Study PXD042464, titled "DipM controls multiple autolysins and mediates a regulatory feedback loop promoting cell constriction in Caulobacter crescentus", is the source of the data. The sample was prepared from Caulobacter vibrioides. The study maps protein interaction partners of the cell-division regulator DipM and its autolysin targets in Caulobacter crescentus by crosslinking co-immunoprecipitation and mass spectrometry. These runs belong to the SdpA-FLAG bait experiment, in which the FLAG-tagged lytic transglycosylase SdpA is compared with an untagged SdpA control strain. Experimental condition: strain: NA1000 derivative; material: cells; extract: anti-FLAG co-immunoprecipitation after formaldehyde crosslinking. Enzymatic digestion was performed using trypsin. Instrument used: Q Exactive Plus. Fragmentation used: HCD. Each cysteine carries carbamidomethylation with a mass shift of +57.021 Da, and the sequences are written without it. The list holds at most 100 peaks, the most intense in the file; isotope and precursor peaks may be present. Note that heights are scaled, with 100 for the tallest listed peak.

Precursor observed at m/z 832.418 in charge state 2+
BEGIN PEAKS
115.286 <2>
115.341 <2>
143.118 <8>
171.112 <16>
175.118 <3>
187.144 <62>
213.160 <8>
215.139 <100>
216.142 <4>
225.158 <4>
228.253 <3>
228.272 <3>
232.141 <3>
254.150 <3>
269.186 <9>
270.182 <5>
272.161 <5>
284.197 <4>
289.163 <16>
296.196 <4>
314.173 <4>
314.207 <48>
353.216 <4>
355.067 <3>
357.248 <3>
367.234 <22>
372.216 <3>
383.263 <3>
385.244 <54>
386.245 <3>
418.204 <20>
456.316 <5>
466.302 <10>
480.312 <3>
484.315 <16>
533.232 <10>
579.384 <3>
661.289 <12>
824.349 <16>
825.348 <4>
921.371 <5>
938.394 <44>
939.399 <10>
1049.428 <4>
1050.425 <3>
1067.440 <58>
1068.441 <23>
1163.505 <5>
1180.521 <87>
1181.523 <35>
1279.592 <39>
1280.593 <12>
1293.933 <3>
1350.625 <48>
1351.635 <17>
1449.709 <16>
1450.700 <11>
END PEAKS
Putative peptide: TLVAVLENYQDEGGR
Certainty: 0.99
Chemical formula: C71H114N20O26
Calculated monoisotopic mass: 1662.8213 Da
Matched intensity: 95%
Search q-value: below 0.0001
Protein's organism: Caulobacter vibrioides
Neutral mass: 1662.821 Da
Ions assigned: 215.14 [b(2)+] | 1180.52 [y(10)+] | 187.14 [a(2)+] | 1067.44 [y(9)+] | 385.24 [b(4)+] | 1350.63 [y(12)+] | 314.21 [b(3)+] | 938.39 [y(8)+] | 1279.59 [y(11)+] | 1181.52 [y(10)+ isotope] | 1068.44 [y(9)+ isotope] | 367.23 [b(4)-H2O+] | 418.20 [y(4)+] | 1351.64 [y(12)+ isotope] | 171.11 [int VA] | 484.32 [b(5)+] | 824.35 [y(7)+] | 1449.71 [y(13)+] | 289.16 [y(3)+] | 1280.59 [y(11)+ isotope] | 661.29 [y(6)+] | 1450.70 [y(13)+ isotope] | 939.40 [y(8)+ isotope] | 533.23 [y(5)+] | 466.30 [b(5)-H2O+] | 213.16 [int LV] | 143.12 [int VA-CO] | 456.32 [a(5)+] | 270.18 [int VAV] | 1163.51 [y(10)-NH3+] | 921.37 [y(8)-NH3+] | 825.35 [y(7)+ isotope] | 1049.43 [y(9)-H2O+] | 284.20 [int LVA] | 296.20 [b(3)-H2O+] | 216.14 [b(2)+ isotope] | 386.25 [b(4)+ isotope] | 175.12 [y(1)+] | 232.14 [y(2)+] | 1050.43 [y(9)-H2O+ isotope] | 357.25 [a(4)+] | 383.26 [int LVAV] | 579.38 [b(6)-H2O+]